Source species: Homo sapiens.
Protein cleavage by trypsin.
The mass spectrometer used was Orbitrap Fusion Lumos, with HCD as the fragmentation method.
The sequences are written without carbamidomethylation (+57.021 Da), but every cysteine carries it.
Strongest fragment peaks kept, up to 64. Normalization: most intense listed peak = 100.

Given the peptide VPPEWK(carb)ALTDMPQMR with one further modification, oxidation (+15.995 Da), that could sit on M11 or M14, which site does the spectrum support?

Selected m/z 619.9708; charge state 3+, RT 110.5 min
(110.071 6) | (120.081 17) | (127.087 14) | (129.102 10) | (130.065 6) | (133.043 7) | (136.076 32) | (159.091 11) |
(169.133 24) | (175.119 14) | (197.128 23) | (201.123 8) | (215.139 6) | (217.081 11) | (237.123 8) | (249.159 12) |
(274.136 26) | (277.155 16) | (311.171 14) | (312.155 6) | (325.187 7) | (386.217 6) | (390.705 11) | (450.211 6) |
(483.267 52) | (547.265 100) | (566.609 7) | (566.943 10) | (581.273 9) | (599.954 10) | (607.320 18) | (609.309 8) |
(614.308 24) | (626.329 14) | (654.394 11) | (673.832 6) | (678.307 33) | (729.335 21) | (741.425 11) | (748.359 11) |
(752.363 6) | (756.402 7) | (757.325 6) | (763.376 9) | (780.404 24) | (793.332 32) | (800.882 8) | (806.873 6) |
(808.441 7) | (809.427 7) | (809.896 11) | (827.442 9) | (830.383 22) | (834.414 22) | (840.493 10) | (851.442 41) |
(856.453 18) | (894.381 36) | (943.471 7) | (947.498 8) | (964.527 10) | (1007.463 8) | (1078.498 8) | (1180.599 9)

Evidence: y(4)++ at 274.136, y(3)+ at 450.211 and y(4)+ at 547.265. Fits M14. Does not fit M11. It is on M14, making the peptide VPPEWK(carb)ALTDMPQM(ox)R.

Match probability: 0.85
Peak annotations: 175.119 = y(1)+; 450.211 = y(3)+; 547.265 = y(4)+; 274.136 = y(4)++; 678.307 = y(5)+; 793.332 = y(6)+; 894.381 = y(7)+; 1007.463 = y(8)+; 1078.498 = y(9)+; 197.128 = b(2)+; 609.309 = b(5)+; 780.404 = b(6)+; 390.705 = b(6)++; 851.442 = b(7)+; 964.527 = b(8)+; 1180.599 = b(10)+; 386.217 = y(3)-CH4SO+; 483.267 = y(4)-CH4SO+; 614.308 = y(5)-CH4SO+; 729.335 = y(6)-CH4SO+; 830.383 = y(7)-CH4SO+; 943.471 = y(8)-CH4SO+; 763.376 = b(6)-NH3+; 834.414 = b(7)-NH3+; 947.498 = b(8)-NH3+; 169.133 = a(2)+; 215.139 = internal LT; 217.081 = internal TD; 159.091 = imm. W